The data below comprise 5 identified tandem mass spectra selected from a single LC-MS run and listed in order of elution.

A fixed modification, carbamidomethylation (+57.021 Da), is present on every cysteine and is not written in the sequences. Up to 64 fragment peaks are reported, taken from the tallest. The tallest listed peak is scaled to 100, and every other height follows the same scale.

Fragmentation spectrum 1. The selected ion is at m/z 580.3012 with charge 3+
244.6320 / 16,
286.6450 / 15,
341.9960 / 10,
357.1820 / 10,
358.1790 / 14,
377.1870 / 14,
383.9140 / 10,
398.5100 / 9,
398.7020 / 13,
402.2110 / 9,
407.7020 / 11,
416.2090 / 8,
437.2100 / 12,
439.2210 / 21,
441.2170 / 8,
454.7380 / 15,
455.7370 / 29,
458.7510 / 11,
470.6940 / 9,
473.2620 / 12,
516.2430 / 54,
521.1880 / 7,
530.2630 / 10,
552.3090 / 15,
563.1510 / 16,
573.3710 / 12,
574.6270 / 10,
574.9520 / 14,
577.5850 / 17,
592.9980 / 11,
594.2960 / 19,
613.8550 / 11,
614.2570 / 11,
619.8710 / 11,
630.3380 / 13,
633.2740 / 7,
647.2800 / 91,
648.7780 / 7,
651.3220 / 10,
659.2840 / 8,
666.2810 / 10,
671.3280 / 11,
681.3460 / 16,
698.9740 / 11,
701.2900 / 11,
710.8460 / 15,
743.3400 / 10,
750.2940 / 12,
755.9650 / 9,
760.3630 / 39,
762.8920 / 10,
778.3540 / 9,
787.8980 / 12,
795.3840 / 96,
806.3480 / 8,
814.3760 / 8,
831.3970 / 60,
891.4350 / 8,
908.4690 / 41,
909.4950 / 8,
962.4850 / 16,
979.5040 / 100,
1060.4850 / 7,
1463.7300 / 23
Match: CRGCILAINGNLSYK
Reliability: probable, 90%
Fragment matches:
244.6320 / 16 "?",
286.6450 / 15 "?",
341.9960 / 10 "?",
357.1820 / 10 "?",
358.1790 / 14 "?",
377.1870 / 14 "?",
383.9140 / 10 "?",
398.5100 / 9 "?",
398.7020 / 13 "?",
402.2110 / 9 "?",
407.7020 / 11 "?",
416.2090 / 8 "?",
437.2100 / 12 "?",
439.2210 / 21 "?",
441.2170 / 8 "?",
454.7380 / 15 "y8++",
455.7370 / 29 "?",
458.7510 / 11 "?",
470.6940 / 9 "?",
473.2620 / 12 "?",
516.2430 / 54 "?",
521.1880 / 7 "?",
530.2630 / 10 "?",
552.3090 / 15 "?",
563.1510 / 16 "?",
573.3710 / 12 "?",
574.6270 / 10 "?",
574.9520 / 14 "?",
577.5850 / 17 "?",
592.9980 / 11 "?",
594.2960 / 19 "?",
613.8550 / 11 "?",
614.2570 / 11 "?",
619.8710 / 11 "?",
630.3380 / 13 "?",
633.2740 / 7 "?",
647.2800 / 91 "b5+",
648.7780 / 7 "?",
651.3220 / 10 "?",
659.2840 / 8 "?",
666.2810 / 10 "?",
671.3280 / 11 "?",
681.3460 / 16 "y6+",
698.9740 / 11 "?",
701.2900 / 11 "?",
710.8460 / 15 "?",
743.3400 / 10 "b6-NH3+",
750.2940 / 12 "?",
755.9650 / 9 "?",
760.3630 / 39 "b6+",
762.8920 / 10 "?",
778.3540 / 9 "y7-NH3+",
787.8980 / 12 "?",
795.3840 / 96 "y7+",
806.3480 / 8 "?",
814.3760 / 8 "b7-NH3+",
831.3970 / 60 "b7+",
891.4350 / 8 "y8-NH3+",
908.4690 / 41 "y8+",
909.4950 / 8 "?",
962.4850 / 16 "y9-NH3+",
979.5040 / 100 "y9+",
1060.4850 / 7 "?",
1463.7300 / 23 "?"

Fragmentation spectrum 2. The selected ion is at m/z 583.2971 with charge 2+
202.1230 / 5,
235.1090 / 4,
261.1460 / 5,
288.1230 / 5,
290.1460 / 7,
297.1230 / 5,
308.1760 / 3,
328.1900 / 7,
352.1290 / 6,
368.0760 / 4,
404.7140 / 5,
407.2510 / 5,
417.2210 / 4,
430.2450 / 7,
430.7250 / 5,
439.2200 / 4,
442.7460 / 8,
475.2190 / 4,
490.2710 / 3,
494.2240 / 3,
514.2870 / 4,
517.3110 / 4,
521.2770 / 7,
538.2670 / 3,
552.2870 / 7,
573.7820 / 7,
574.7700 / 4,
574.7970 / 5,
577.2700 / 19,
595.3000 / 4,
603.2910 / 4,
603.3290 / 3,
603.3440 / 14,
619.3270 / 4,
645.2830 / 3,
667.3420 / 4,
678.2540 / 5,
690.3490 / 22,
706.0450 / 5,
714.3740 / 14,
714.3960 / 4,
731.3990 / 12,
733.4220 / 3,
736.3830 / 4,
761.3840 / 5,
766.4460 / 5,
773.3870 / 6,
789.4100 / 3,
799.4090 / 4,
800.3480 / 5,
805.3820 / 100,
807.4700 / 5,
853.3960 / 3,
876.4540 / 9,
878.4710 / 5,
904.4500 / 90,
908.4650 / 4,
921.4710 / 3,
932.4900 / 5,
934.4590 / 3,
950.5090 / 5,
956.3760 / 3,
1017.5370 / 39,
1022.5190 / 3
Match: SEAFQLLSDR
Reliability: probable, 90%
Protein's organism: Arabidopsis thaliana
Fragment matches:
202.1230 / 5 "?",
235.1090 / 4 "?",
261.1460 / 5 "?",
288.1230 / 5 "b3+",
290.1460 / 7 "y2+",
297.1230 / 5 "?",
308.1760 / 3 "?",
328.1900 / 7 "?",
352.1290 / 6 "?",
368.0760 / 4 "?",
404.7140 / 5 "?",
407.2510 / 5 "?",
417.2210 / 4 "?",
430.2450 / 7 "?",
430.7250 / 5 "?",
439.2200 / 4 "?",
442.7460 / 8 "?",
475.2190 / 4 "?",
490.2710 / 3 "y4+",
494.2240 / 3 "?",
514.2870 / 4 "?",
517.3110 / 4 "?",
521.2770 / 7 "?",
538.2670 / 3 "?",
552.2870 / 7 "?",
573.7820 / 7 "?",
574.7700 / 4 "?",
574.7970 / 5 "?",
577.2700 / 19 "?",
595.3000 / 4 "?",
603.2910 / 4 "?",
603.3290 / 3 "?",
603.3440 / 14 "y5+",
619.3270 / 4 "?",
645.2830 / 3 "?",
667.3420 / 4 "?",
678.2540 / 5 "?",
690.3490 / 22 "?",
706.0450 / 5 "?",
714.3740 / 14 "y6-NH3+",
714.3960 / 4 "?",
731.3990 / 12 "y6+",
733.4220 / 3 "?",
736.3830 / 4 "?",
761.3840 / 5 "?",
766.4460 / 5 "?",
773.3870 / 6 "?",
789.4100 / 3 "b7+",
799.4090 / 4 "?",
800.3480 / 5 "?",
805.3820 / 100 "?",
807.4700 / 5 "?",
853.3960 / 3 "?",
876.4540 / 9 "b8+",
878.4710 / 5 "y7+",
904.4500 / 90 "?",
908.4650 / 4 "?",
921.4710 / 3 "?",
932.4900 / 5 "y8-NH3+",
934.4590 / 3 "?",
950.5090 / 5 "?",
956.3760 / 3 "?",
1017.5370 / 39 "?",
1022.5190 / 3 "?"

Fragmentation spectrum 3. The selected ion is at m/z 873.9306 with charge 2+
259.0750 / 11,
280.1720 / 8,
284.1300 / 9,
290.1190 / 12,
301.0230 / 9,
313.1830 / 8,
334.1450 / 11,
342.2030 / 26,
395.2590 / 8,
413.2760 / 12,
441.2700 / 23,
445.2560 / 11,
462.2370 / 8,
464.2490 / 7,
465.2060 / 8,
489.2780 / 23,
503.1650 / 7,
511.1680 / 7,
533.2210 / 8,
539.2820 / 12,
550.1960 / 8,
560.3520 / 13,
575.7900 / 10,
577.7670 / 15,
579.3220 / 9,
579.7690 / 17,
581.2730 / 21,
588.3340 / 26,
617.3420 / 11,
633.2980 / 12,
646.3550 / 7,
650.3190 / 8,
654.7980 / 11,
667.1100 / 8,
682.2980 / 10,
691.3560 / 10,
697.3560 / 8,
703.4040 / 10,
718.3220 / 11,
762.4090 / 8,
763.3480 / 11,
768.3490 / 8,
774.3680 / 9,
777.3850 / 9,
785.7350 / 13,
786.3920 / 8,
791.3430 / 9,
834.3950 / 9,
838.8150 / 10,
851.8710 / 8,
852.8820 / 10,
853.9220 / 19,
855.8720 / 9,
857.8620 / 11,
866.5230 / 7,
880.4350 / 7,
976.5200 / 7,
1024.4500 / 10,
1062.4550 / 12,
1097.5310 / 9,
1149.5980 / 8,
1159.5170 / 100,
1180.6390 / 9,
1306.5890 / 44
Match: LVEVFPDCEVVMGPR
Reliability: probable, 90%
Fragment matches:
259.0750 / 11 "?",
280.1720 / 8 "?",
284.1300 / 9 "?",
290.1190 / 12 "?",
301.0230 / 9 "?",
313.1830 / 8 "?",
334.1450 / 11 "?",
342.2030 / 26 "b3+",
395.2590 / 8 "?",
413.2760 / 12 "a4+",
441.2700 / 23 "b4+",
445.2560 / 11 "?",
462.2370 / 8 "?",
464.2490 / 7 "?",
465.2060 / 8 "?",
489.2780 / 23 "?",
503.1650 / 7 "?",
511.1680 / 7 "?",
533.2210 / 8 "?",
539.2820 / 12 "?",
550.1960 / 8 "?",
560.3520 / 13 "?",
575.7900 / 10 "?",
577.7670 / 15 "?",
579.3220 / 9 "?",
579.7690 / 17 "?",
581.2730 / 21 "?",
588.3340 / 26 "b5+",
617.3420 / 11 "?",
633.2980 / 12 "?",
646.3550 / 7 "?",
650.3190 / 8 "?",
654.7980 / 11 "?",
667.1100 / 8 "?",
682.2980 / 10 "?",
691.3560 / 10 "?",
697.3560 / 8 "?",
703.4040 / 10 "?",
718.3220 / 11 "?",
762.4090 / 8 "?",
763.3480 / 11 "?",
768.3490 / 8 "?",
774.3680 / 9 "?",
777.3850 / 9 "?",
785.7350 / 13 "?",
786.3920 / 8 "?",
791.3430 / 9 "?",
834.3950 / 9 "?",
838.8150 / 10 "?",
851.8710 / 8 "?",
852.8820 / 10 "?",
853.9220 / 19 "?",
855.8720 / 9 "?",
857.8620 / 11 "?",
866.5230 / 7 "?",
880.4350 / 7 "?",
976.5200 / 7 "?",
1024.4500 / 10 "?",
1062.4550 / 12 "y9+",
1097.5310 / 9 "?",
1149.5980 / 8 "?",
1159.5170 / 100 "y10+",
1180.6390 / 9 "?",
1306.5890 / 44 "y11+"

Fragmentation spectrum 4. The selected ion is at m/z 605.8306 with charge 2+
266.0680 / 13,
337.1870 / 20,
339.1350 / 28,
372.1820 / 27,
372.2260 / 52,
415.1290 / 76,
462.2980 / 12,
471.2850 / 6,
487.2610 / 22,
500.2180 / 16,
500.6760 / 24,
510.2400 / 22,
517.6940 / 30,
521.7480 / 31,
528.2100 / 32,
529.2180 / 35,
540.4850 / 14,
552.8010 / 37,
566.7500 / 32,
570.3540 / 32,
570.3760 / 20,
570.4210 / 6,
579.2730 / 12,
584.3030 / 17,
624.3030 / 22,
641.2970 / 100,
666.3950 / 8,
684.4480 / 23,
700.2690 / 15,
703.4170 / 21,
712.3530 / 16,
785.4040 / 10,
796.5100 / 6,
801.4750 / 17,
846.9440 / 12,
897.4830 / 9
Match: [-17.0265]-QGDMLLVVPAGK
Reliability: probable, 90%
Fragment matches:
266.0680 / 13 "?",
337.1870 / 20 "?",
339.1350 / 28 "?",
372.1820 / 27 "?",
372.2260 / 52 "y4+",
415.1290 / 76 "b4+",
462.2980 / 12 "?",
471.2850 / 6 "y5+",
487.2610 / 22 "?",
500.2180 / 16 "a5+",
500.6760 / 24 "?",
510.2400 / 22 "?",
517.6940 / 30 "?",
521.7480 / 31 "?",
528.2100 / 32 "b5+",
529.2180 / 35 "?",
540.4850 / 14 "?",
552.8010 / 37 "?",
566.7500 / 32 "?",
570.3540 / 32 "y6+",
570.3760 / 20 "?",
570.4210 / 6 "?",
579.2730 / 12 "?",
584.3030 / 17 "?",
624.3030 / 22 "?",
641.2970 / 100 "b6+",
666.3950 / 8 "?",
684.4480 / 23 "?",
700.2690 / 15 "?",
703.4170 / 21 "?",
712.3530 / 16 "?",
785.4040 / 10 "?",
796.5100 / 6 "?",
801.4750 / 17 "?",
846.9440 / 12 "?",
897.4830 / 9 "?"

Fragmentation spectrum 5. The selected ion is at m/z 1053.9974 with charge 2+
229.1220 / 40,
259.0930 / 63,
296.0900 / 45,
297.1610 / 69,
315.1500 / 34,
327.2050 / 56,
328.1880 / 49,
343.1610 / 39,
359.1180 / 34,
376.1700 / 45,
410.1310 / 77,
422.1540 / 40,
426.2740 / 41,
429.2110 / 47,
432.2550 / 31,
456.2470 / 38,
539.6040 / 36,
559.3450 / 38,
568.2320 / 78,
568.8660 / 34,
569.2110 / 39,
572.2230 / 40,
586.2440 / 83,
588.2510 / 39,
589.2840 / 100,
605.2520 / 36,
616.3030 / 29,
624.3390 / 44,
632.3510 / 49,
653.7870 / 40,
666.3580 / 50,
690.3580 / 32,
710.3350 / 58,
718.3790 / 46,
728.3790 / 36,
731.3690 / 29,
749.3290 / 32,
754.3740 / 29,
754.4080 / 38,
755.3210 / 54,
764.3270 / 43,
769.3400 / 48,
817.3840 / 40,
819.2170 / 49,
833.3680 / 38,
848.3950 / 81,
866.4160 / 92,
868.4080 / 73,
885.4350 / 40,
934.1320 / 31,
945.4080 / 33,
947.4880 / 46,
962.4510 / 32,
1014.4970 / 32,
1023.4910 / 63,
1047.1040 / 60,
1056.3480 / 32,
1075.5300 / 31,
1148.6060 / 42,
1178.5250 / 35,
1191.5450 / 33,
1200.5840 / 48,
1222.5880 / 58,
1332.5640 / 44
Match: EDNNLSLVEYELVNVVEE
Reliability: probable, 90%
Fragment matches:
229.1220 / 40 "?",
259.0930 / 63 "y2-H2O+",
296.0900 / 45 "?",
297.1610 / 69 "?",
315.1500 / 34 "?",
327.2050 / 56 "internal LVN",
328.1880 / 49 "internal VVE",
343.1610 / 39 "?",
359.1180 / 34 "b3+",
376.1700 / 45 "y3+",
410.1310 / 77 "?",
422.1540 / 40 "internal EYE",
426.2740 / 41 "internal LVNV",
429.2110 / 47 "internal NNLS",
432.2550 / 31 "?",
456.2470 / 38 "internal ELVN",
539.6040 / 36 "?",
559.3450 / 38 "?",
568.2320 / 78 "b5-H2O+",
568.8660 / 34 "?",
569.2110 / 39 "b5-NH3+",
572.2230 / 40 "?",
586.2440 / 83 "b5+",
588.2510 / 39 "?",
589.2840 / 100 "y5+",
605.2520 / 36 "?",
616.3030 / 29 "?",
624.3390 / 44 "?",
632.3510 / 49 "?",
653.7870 / 40 "?",
666.3580 / 50 "?",
690.3580 / 32 "?",
710.3350 / 58 "?",
718.3790 / 46 "?",
728.3790 / 36 "?",
731.3690 / 29 "?",
749.3290 / 32 "?",
754.3740 / 29 "?",
754.4080 / 38 "?",
755.3210 / 54 "?",
764.3270 / 43 "?",
769.3400 / 48 "b7-NH3+",
817.3840 / 40 "?",
819.2170 / 49 "?",
833.3680 / 38 "?",
848.3950 / 81 "?",
866.4160 / 92 "?",
868.4080 / 73 "b8-NH3+",
885.4350 / 40 "b8+",
934.1320 / 31 "?",
945.4080 / 33 "?",
947.4880 / 46 "?",
962.4510 / 32 "?",
1014.4970 / 32 "?",
1023.4910 / 63 "?",
1047.1040 / 60 "?",
1056.3480 / 32 "?",
1075.5300 / 31 "y9-H2O+",
1148.6060 / 42 "?",
1178.5250 / 35 "?",
1191.5450 / 33 "?",
1200.5840 / 48 "?",
1222.5880 / 58 "y10+",
1332.5640 / 44 "?"

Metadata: Sample origin: Arabidopsis thaliana. The sample: material: flower buds; treatment: pull-down with RFP-Trap; extract: formaldehyde cross-linked RFP-Trap immunoprecipitate. The proteins were cleaved with trypsin. Instrument for these spectra: timsTOF Pro 2.